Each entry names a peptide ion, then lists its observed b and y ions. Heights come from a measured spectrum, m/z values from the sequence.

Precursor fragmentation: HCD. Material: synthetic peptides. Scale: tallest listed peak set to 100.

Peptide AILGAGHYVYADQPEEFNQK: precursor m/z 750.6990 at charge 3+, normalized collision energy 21
```text
147.113	3.5% = y1+
185.128	24.8% = b2+
275.171	2.4% = y2+
298.213	7.1% = b3+
355.234	1.4% = b4+
389.214	7.3% = y3+
426.271	2.1% = b5+
441.745	3.0% = b9++
446.214	92.3% = y7++
510.243	5.9% = y8++
523.277	7.1% = b10++
536.283	8.5% = y4+
558.795	8.4% = b11++
567.757	3.4% = y9++
603.275	1.4% = y10++
616.309	21.3% = b12++
620.352	1.1% = b7+
665.325	9.5% = y5+
680.338	17.5% = b13++
684.807	5.5% = y11++
728.865	2.4% = b14++
734.341	0.9% = y12++
783.415	3.7% = b8+
794.368	8.1% = y6+
857.907	1.4% = b16++
882.483	23.5% = b9+
891.421	100.0% = y7+
912.913	1.3% = y15++
948.432	2.2% = y16++
976.942	9.5% = y17++
988.463	1.2% = b18++
1019.479	4.3% = y8+
1033.484	23.2% = y18++
1045.547	15.1% = b10+
1116.584	12.4% = b11+
1134.506	4.4% = y9+
1205.543	2.2% = y10+
1231.611	10.6% = b12+
1359.669	20.2% = b13+
1368.607	1.8% = y11+
```

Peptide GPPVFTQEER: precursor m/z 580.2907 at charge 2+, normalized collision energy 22
```text
155.081	64.3% = b2+
175.119	3.2% = y1+
252.134	18.6% = b3+
304.162	6.2% = y2+
351.203	21.1% = b4+
433.204	4.9% = y3+
498.271	17.5% = b5+
503.254	27.3% = y8++
551.780	13.4% = y9++
561.263	8.6% = y4+
599.319	4.3% = b6+
662.310	26.2% = y5+
727.377	1.5% = b7+
809.379	40.3% = y6+
856.420	2.1% = b8+
908.447	13.4% = y7+
985.463	1.4% = b9+
1005.500	100.0% = y8+
```

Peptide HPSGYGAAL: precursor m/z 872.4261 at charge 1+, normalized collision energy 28
```text
203.139	2.6% = y2+
235.119	100.0% = b2+
274.176	1.2% = y3+
322.151	5.2% = b3+
331.198	3.7% = y4+
379.172	3.7% = b4+
494.261	3.5% = y5+
542.236	10.7% = b5+
551.282	4.5% = y6+
599.257	4.2% = b6+
638.314	22.6% = y7+
670.294	14.1% = b7+
735.367	64.7% = y8+
741.331	20.6% = b8+
```

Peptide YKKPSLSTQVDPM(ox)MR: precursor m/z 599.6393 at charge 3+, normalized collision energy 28
```text
175.119	6.3% = y1+
275.627	19.2% = y4++
292.166	12.8% = b2+
359.218	4.2% = b6++
420.261	3.8% = b3+
446.704	6.6% = y7++
453.258	8.0% = b8++
497.228	3.9% = y8++
517.287	35.9% = b9++
550.248	100.0% = y4+
566.822	24.4% = b10++
624.335	27.0% = b11++
665.275	57.3% = y5+
689.329	8.7% = y12++
717.429	8.8% = b6+
746.379	4.7% = b13++
753.376	14.5% = y13++
764.343	52.5% = y6+
804.461	11.5% = b7+
817.424	4.8% = y14++
892.402	20.9% = y7+
905.509	9.7% = b8+
993.449	3.2% = y8+
1033.568	9.2% = b9+
```

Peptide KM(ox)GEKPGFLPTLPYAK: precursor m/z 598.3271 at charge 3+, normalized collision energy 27
```text
147.113	18.3% = y1+
218.150	16.7% = y2+
276.138	6.0% = b2+
333.159	1.6% = b3+
344.178	2.2% = b6++
372.689	2.6% = b7++
381.213	3.0% = y3+
395.229	59.5% = y7++
446.223	15.5% = b8++
451.771	5.4% = y8++
462.202	8.2% = b4+
478.266	37.7% = y4+
502.765	73.0% = b9++
551.292	4.4% = b10++
590.297	12.9% = b5+
591.350	6.9% = y5+
601.816	6.5% = b11++
602.342	5.6% = y11++
658.358	23.0% = b12++
666.390	2.4% = y12++
687.349	0.7% = b6+
692.398	8.7% = y6+
706.884	2.1% = b13++
744.371	1.6% = b7+
759.422	11.0% = y14++
788.416	6.6% = b14++
789.451	100.0% = y7+
823.934	6.7% = b15++
832.939	26.5% = y15++
891.439	2.7% = b8+
902.535	7.2% = y8+
1004.523	8.8% = b9+
1049.603	1.3% = y9+
1106.625	2.4% = y10+
1203.677	4.6% = y11+
1315.708	1.3% = b12+
```

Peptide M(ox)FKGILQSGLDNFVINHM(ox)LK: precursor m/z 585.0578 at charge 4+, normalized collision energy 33
```text
147.113	18.8% = y1+
260.197	10.1% = y2+
295.111	7.6% = b2+
297.159	4.5% = b5++
353.701	8.4% = b6++
386.213	9.3% = y6++
407.232	14.1% = y3+
417.731	5.6% = b7++
423.206	6.4% = b3+
435.747	5.3% = y7++
480.228	11.5% = b4+
509.281	10.5% = y8++
544.291	22.0% = y4+
566.303	24.5% = y9++
593.312	100.0% = b5+
623.816	37.7% = y10++
658.334	44.1% = y5+
680.358	13.9% = y11++
693.345	4.9% = b18+++
706.396	53.1% = b6+
708.869	30.2% = y12++
734.369	8.0% = b13++
752.385	58.8% = y13++
771.418	58.4% = y6+
816.414	7.0% = y14++
834.454	7.5% = b7+
870.487	46.9% = y7+
1017.555	10.9% = y8+
1131.598	5.1% = y9+
1246.625	6.3% = y10+
```

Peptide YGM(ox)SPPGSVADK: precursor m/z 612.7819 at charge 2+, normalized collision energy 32
```text
147.113	4.7% = y1+
221.092	13.0% = b2+
262.140	5.6% = y2+
333.177	8.8% = y3+
337.179	1.4% = y7++
368.127	21.4% = b3+
385.706	15.6% = y8++
429.222	1.9% = y9++
432.245	3.8% = y4+
455.159	9.6% = b4+
502.740	3.3% = y10++
519.277	2.7% = y5+
552.212	1.7% = b5+
576.299	5.6% = y6+
649.265	0.4% = b6+
673.352	35.1% = y7+
770.404	100.0% = y8+
793.319	0.9% = b8+
857.436	44.4% = y9+
892.387	0.8% = b9+
963.424	0.8% = b10+
1004.472	2.3% = y10+
1061.493	9.1% = y11+
1078.451	0.5% = b11+
```

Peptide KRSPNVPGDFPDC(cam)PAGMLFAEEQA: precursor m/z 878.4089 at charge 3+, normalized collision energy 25
```text
218.114	51.1% = y2+
341.703	13.7% = b6++
347.156	12.4% = y3+
476.254	8.4% = b9++
549.788	19.3% = b10++
682.399	19.2% = b6+
735.843	14.4% = b13++
784.370	14.7% = b14++
819.888	21.7% = b15++
848.399	10.4% = b16++
913.919	46.4% = b17++
970.461	71.2% = b18++
1043.995	94.1% = b19++
1079.514	81.8% = b20++
1144.035	100.0% = b21++
1208.557	57.3% = b22++
```

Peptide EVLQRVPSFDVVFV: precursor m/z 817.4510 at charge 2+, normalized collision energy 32
```text
118.086	2.4% = y1+
229.118	19.1% = b2+
265.155	91.7% = y2+
342.202	4.1% = b3+
364.223	3.7% = y3+
411.745	1.9% = b7++
455.261	1.7% = b8++
470.261	3.2% = b4+
528.795	2.2% = b9++
586.309	64.9% = b10++
626.362	19.5% = b5+
635.843	27.1% = b11++
685.377	3.2% = b12++
725.430	46.3% = b6+
758.912	0.9% = b13++
822.483	1.6% = b7+
909.515	6.2% = b8+
1056.584	5.5% = b9+
1164.641	1.7% = y10+
1171.611	100.0% = b10+
1270.679	53.0% = b11+
1292.700	2.2% = y11+
1369.747	50.3% = b12+
1405.784	1.7% = y12+
1516.816	1.2% = b13+
```

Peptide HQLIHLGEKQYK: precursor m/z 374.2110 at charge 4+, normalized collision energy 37
```text
147.113	53.0% = y1+
266.125	100.0% = b2+
283.668	1.5% = y4++
310.171	31.5% = b8+++
310.176	31.5% = y2+
315.180	52.0% = b5++
371.722	5.2% = b6++
376.701	2.9% = y6++
379.209	86.0% = b3+
400.232	10.1% = b7++
438.235	10.0% = y3+
464.754	3.4% = b8++
492.293	88.1% = b4+
566.330	12.7% = y4+
629.352	21.6% = b5+
695.372	1.7% = y5+
752.394	11.8% = y6+
865.478	3.3% = y7+
```

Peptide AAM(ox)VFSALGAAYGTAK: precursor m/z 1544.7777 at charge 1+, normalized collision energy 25
```text
290.117	4.4% = b3+
376.219	6.5% = y4+
389.185	4.9% = b4+
536.254	9.8% = b5+
539.282	29.0% = y5+
610.320	63.9% = y6+
623.286	7.7% = b6+
681.357	33.7% = y7+
694.323	20.1% = b7+
738.378	100.0% = y8+
807.407	31.6% = b8+
851.462	52.1% = y9+
864.428	26.8% = b9+
922.499	29.2% = y10+
935.466	53.8% = b10+
1006.503	71.0% = b11+
1009.531	34.7% = y11+
1156.600	16.3% = y12+
1169.566	36.2% = b12+
1226.587	10.5% = b13+
1255.668	6.9% = y13+
1327.635	14.3% = b14+
1398.672	11.1% = b15+
1402.703	4.5% = y14+
```

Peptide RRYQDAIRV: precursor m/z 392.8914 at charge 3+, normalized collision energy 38
```text
118.086	3.9% = y1+
157.108	12.6% = b2++
238.640	2.8% = b3++
274.187	12.1% = y2+
302.669	7.1% = b4++
313.210	1.6% = b2+
360.183	100.0% = b5++
387.271	15.2% = y3+
395.701	27.4% = b6++
452.243	9.8% = b7++
458.309	30.0% = y4+
476.273	23.3% = b3+
510.783	2.9% = y8++
573.336	13.0% = y5+
604.331	1.7% = b4+
701.394	3.3% = y6+
719.358	1.6% = b5+
790.395	2.5% = b6+
864.457	2.0% = y7+
```

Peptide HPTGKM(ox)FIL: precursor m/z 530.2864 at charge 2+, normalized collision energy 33
```text
132.102	6.4% = y1+
235.119	100.0% = b2+
245.186	12.6% = y2+
336.167	2.6% = b3+
362.707	4.0% = y6++
392.254	1.3% = y3+
393.188	1.2% = b4+
408.197	52.0% = b7++
461.757	23.6% = y8++
464.739	23.3% = b8++
521.283	34.6% = b5+
539.290	1.3% = y4+
667.385	2.8% = y5+
668.318	5.7% = b6+
724.406	6.8% = y6+
815.387	7.9% = b7+
825.454	10.3% = y7+
922.507	25.5% = y8+
928.471	1.4% = b8+
```

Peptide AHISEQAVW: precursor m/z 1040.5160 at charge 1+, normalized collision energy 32
```text
209.103	100.0% = b2+
322.187	83.1% = b3+
409.219	24.2% = b4+
538.262	18.3% = b5+
666.321	54.6% = b6+
737.358	97.0% = b7+
836.426	48.8% = b8+
```